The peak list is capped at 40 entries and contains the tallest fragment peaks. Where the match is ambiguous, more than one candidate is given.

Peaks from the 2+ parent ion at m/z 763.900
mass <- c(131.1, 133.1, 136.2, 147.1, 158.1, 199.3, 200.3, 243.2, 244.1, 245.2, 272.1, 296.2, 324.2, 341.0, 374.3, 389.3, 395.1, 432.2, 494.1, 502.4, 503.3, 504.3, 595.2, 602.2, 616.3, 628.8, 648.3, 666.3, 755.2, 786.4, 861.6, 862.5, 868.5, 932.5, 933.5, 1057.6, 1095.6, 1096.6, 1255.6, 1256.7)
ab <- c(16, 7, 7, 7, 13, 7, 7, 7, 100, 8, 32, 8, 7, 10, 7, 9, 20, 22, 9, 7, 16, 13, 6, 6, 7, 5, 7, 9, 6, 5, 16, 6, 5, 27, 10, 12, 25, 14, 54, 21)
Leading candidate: [Carbamidomethyl]-TLC[Carbamidomethyl]YAVPYIEIK (weak, 60%)
Observed mass: 1525.785 Da
Explained peaks: 131.1 (a(1)) | 136.2 (immonium Y) | 147.1 (y(1)) | 243.2 (y(2)-NH3) | 244.1 (a(2)) | 272.1 (b(2)) | 389.3 (y(3)) | 432.2 (b(3)) | 502.4 (y(4)) | 595.2 (b(4)) | 648.3 (b(5)-H2O) | 666.3 (b(5)) | 861.6 (y(7)) | 932.5 (y(8)) | 933.5 (y(8) 13C) | 1095.6 (y(9)) | 1096.6 (y(9) 13C) | 1255.6 (y(10)) | 1256.7 (y(10) 13C)

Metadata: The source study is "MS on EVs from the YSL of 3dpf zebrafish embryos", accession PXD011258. Sample source (organism): Danio rerio. Protease for the digest: trypsin. Fragmentation: HCD; instrument: LTQ Orbitrap. MS2 resolution: low (0.5 m/z tolerance).